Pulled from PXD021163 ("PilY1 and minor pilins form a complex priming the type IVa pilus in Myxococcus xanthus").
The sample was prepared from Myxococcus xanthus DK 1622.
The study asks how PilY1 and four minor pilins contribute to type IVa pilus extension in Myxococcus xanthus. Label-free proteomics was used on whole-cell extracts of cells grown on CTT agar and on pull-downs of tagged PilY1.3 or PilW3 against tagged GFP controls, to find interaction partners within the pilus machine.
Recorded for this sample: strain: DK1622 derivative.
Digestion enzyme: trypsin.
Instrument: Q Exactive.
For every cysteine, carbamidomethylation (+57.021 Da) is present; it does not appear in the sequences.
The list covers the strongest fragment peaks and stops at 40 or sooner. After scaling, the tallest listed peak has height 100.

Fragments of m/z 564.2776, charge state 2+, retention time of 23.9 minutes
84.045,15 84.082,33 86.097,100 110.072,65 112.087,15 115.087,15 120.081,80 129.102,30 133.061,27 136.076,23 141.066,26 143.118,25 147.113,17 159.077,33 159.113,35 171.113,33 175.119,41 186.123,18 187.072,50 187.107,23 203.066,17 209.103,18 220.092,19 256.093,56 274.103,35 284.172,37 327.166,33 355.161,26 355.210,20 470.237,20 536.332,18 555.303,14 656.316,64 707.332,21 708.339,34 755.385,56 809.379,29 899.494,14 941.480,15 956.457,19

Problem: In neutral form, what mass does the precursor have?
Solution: The expression (m/z − 1.00728) × 2 evaluates to 1126.541 Da.

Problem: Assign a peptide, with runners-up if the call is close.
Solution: ADSVVWDAHK, 0.99

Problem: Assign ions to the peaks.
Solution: y1+ = 147.113; y2+ = 284.172; y3+ = 355.210; y4+ = 470.237; y5+ = 656.316; y6+ = 755.385; y8+ = 941.480; b2+ = 187.072; b3+ = 274.103; y1-H2O+ = 129.102; b3-H2O+ = 256.093; b4-H2O+ = 355.161; a2+ = 159.077; immonium K-NH3 = 84.082; immonium H = 110.072

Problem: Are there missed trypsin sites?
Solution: Missed sites: 0.